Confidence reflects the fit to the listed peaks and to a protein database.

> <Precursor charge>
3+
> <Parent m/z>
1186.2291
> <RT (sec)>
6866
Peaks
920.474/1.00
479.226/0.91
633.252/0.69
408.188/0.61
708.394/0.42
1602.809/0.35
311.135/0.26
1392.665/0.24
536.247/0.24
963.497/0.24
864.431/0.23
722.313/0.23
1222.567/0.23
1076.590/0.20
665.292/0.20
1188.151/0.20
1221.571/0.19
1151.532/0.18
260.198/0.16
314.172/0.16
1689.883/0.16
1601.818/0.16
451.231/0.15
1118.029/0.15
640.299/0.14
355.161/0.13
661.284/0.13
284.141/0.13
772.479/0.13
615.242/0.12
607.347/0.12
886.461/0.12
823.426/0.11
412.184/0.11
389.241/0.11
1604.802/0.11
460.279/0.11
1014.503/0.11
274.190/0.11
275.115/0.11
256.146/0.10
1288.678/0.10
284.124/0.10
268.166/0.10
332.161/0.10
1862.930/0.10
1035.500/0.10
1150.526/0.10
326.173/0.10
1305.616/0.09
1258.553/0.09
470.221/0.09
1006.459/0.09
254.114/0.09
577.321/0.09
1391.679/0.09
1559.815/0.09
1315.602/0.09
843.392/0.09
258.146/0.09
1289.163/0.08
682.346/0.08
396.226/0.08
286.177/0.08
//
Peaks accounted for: [(260.198, "y2+"), (389.241, "y3+"), (460.279, "y4+"), (607.347, "y5+"), (708.394, "y6+"), (823.426, "y7+"), (920.474, "y8+"), (1035.500, "y9+"), (1150.526, "y10+"), (1221.571, "y11+"), (1391.679, "y13+"), (1601.818, "y15+"), (254.114, "b3+"), (311.135, "b4+"), (408.188, "b5+"), (479.226, "b6+"), (536.247, "b7+"), (665.292, "b8+"), (722.313, "b9+"), (1305.616, "b14-H2O+"), (451.231, "a6+"), (268.166, "int. PLG"), (284.124, "int. PGE"), (314.172, "int. AEL"), (326.173, "int. LDP"), (355.161, "int. PAGE"), (412.184, "int. PAGEG"), (633.252, "int. PGESFD"), (661.284, "int. PDTFAE"), (1222.567, "y11+ isotope")]
Shortlist:
1. VN[Ammonia-loss]GGPAGEGLDPLYPGESFDPLGLADDPDTFAELK: 70%
Observed mass: 3555.665 Da

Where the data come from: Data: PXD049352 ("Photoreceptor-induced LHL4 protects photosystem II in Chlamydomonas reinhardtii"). The sample is from Chlamydomonas reinhardtii. Proteolysis: trypsin. The instrument was Orbitrap Exploris 480.